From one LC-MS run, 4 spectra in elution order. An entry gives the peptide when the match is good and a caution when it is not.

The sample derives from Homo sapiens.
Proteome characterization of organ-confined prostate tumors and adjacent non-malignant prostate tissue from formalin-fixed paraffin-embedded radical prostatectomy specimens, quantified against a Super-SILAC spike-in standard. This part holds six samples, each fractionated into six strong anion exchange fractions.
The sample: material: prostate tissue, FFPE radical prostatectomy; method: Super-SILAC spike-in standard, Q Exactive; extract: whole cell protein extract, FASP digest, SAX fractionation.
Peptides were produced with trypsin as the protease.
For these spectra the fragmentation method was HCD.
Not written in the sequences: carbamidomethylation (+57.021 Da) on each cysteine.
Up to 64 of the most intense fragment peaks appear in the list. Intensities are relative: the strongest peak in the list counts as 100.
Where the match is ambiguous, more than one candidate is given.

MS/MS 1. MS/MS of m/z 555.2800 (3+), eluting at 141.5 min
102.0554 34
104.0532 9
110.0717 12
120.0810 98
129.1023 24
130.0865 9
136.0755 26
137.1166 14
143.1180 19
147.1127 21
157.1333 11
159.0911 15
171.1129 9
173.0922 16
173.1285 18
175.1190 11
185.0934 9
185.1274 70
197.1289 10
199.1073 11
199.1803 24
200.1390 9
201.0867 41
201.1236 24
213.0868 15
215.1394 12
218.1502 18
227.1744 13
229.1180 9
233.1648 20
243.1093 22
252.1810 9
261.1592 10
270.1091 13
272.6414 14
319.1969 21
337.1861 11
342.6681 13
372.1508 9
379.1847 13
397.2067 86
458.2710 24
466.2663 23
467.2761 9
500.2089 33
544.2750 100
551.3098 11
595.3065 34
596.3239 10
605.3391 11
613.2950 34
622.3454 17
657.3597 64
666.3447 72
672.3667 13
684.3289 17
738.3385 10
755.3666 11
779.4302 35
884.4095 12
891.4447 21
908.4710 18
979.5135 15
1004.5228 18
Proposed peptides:
1. NQEQLAAELAEFTAK via the M+1 peak, 0.90
Modified residues: none | Elemental formula: C72H115N19O26 | Monoisotopic mass: 1661.8261 Da | Matched intensity: 43% | From protein: Radixin (RDX, P35241) | Protein positions: 413-427 | Species: Homo sapiens
Ions assigned: immonium E = 102.06; immonium F = 120.08; y1-H2O = 129.10; y1-NH3 = 130.09; y1 = 147.11; y2-H2O = 200.14; y2-NH3 = 201.12; y2 = 218.15; b2 = 243.11; y3 = 319.20; b3 = 372.15; y4 = 466.27; b4 = 500.21; y5 = 595.31; b5 = 613.30; y6 = 666.34; b6 = 684.33; b7-NH3 = 738.34; b7 = 755.37; y7 = 779.43; b8 = 884.41; y8-NH3 = 891.44; y8 = 908.47; y9 = 979.51

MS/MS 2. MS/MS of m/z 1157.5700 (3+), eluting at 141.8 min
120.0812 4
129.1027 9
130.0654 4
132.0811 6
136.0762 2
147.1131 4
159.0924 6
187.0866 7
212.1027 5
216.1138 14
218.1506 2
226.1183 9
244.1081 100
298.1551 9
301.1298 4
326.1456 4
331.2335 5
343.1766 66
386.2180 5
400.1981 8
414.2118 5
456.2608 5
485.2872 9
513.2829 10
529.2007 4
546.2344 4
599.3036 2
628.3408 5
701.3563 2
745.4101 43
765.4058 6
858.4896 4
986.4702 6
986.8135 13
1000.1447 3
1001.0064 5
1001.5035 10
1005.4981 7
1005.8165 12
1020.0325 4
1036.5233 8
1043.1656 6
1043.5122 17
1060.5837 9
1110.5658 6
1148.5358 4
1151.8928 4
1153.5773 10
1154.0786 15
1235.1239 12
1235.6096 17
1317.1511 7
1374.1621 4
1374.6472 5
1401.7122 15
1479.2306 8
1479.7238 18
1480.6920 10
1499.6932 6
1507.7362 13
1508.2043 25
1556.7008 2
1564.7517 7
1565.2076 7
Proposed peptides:
1. GWVLGPNNYYSFASQQQ[+0.9840]KPEDTTIPSTELAK, 0.30
2. GWVLGPNNYYSFASQQ[+0.9840]QKPEDTTIPSTELAK, 0.30
3. GWVLGPNNYYSFASQ[+0.9840]QQKPEDTTIPSTELAK, 0.25
4. GWVLGPNN[+0.9840]YYSFASQQQKPEDTTIPSTELAK, 0.05
From protein: 26S proteasome non-ATPase regulatory subunit 8 (PSMD8, P48556) | Protein positions: 307-337 | Species: Homo sapiens
Ions assigned, assuming the first: immonium F = 120.08; y1-H2O = 129.10; immonium Y = 136.08; y1 = 147.11; immonium W = 159.09; internal PN = 212.10; a2 = 216.11; y2 = 218.15; b2 = 244.11; internal PNN = 326.15; y3 = 331.23; b3 = 343.18; b4 = 456.26; a5 = 485.29; b5 = 513.28; internal PSTELA = 599.30; y13++ = 701.36; y7 = 745.41; y14++ = 765.41; y8 = 858.49; b9 = 1001.50; y28+++ = 1043.51; y10 = 1060.58; y20++ = 1110.57; b20++ = 1148.54; parent-NH3+++ = 1151.89; y21++ = 1154.08; y22++ = 1235.61; y23++ = 1317.15; y24++ = 1374.16; y13 = 1401.71; y26++ = 1479.72; y27-NH3++ = 1499.69; y27++ = 1508.20; b14 = 1556.70; y28++ = 1564.75

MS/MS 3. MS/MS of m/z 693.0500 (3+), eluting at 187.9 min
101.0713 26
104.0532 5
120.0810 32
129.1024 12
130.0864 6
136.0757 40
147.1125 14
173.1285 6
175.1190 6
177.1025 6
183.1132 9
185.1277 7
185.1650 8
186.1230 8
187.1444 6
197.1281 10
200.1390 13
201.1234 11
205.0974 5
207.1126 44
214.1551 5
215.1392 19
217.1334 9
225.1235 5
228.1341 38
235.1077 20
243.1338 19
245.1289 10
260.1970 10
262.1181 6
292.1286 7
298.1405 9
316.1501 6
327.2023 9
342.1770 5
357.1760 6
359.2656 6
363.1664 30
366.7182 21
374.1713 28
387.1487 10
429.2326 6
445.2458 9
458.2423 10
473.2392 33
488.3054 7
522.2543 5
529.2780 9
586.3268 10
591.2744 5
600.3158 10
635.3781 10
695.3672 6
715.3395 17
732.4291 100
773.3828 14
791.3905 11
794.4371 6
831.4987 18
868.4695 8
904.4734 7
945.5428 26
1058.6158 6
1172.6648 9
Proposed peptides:
1. AYQIDTVINLNVPFEVIK via the M+1 peak, 0.90
Modified residues: none | Elemental formula: C97H154N22O28 | Monoisotopic mass: 2075.1303 Da | Matched intensity: 79% | From protein: GTP:AMP phosphotransferase AK3, mitochondrial (AK3, Q9UIJ7) | Protein positions: 105-122 | Species: Homo sapiens
Ions assigned: immonium Q = 101.07; immonium F = 120.08; y1-H2O = 129.10; y1-NH3 = 130.09; immonium Y = 136.08; y1 = 147.11; internal TV-CO = 173.13; internal TV-H2O = 183.11; internal VP = 197.13; internal IN-CO = 200.14; internal TV = 201.12; a2 = 207.11; internal PF-CO = 217.13; internal IN = 228.13; b2 = 235.11; internal PF = 245.13; y2 = 260.20; internal YQ = 292.13; internal DTV-H2O = 298.14; internal DTV = 316.15; internal VIN = 327.20; internal NLN = 342.18; internal QID = 357.18; y3 = 359.27; b3 = 363.17; y6++ = 366.72; internal PFE = 374.17; internal IDTV = 429.23; b4-H2O = 458.24; internal VPFE = 473.24; y4 = 488.31; internal PFEVI = 586.33; b5 = 591.27; y5 = 635.38; y6 = 732.43; b7-H2O = 773.38; b7 = 791.39; y7 = 831.50; b8 = 904.47; y8 = 945.54; y9 = 1058.62; y10 = 1172.66

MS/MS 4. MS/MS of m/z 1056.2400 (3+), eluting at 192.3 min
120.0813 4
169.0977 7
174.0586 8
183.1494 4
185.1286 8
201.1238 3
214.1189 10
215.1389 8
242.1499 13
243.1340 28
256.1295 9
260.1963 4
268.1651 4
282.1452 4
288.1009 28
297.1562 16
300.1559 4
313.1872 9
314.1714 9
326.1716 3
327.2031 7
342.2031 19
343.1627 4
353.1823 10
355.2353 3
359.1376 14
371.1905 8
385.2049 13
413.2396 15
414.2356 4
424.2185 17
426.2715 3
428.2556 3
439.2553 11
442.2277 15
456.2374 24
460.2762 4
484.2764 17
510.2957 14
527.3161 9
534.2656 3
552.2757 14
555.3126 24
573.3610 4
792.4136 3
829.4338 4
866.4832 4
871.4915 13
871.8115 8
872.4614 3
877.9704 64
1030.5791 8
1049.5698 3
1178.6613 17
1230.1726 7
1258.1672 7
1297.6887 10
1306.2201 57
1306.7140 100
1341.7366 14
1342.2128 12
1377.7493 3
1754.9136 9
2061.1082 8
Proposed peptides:
1. LEVAAAPGTPAQ[+0.9840]PVAMSLSADKFQVLLAELK, 0.50
2. LEVAAAPGTPAQPVAMSLSADKFQVLLAELK via the M+1 peak, 0.30
3. LEVAAAPGTPAQPVAMSLSADKFQ[+0.9840]VLLAELK, 0.10
From protein: COMM domain-containing protein 4 (COMMD4, Q9H0A8) | Protein positions: 159-189 | Species: Homo sapiens
Ions assigned, assuming the first: immonium F = 120.08; internal AAA = 214.12; a2 = 215.14; internal VAA = 242.15; b2 = 243.13; internal PGT = 256.13; y2 = 260.20; internal PVA = 268.17; internal EVA-H2O = 282.15; internal AAPG = 297.16; internal EVA = 300.16; internal VAAA = 313.19; internal LAE = 314.17; internal Q[+0.9840]PV = 326.17; b3 = 342.20; internal PGTP = 353.18; internal EVAA = 371.19; b4 = 413.24; internal PGTPA = 424.22; y4 = 460.28; b5 = 484.28; a6 = 527.32; b6 = 555.31; y5 = 573.36; b9-H2O = 792.41; y19++ = 1030.58; y24++ = 1258.17; b26++ = 1297.69; y25++ = 1306.71; y26++ = 1342.21; y27++ = 1377.75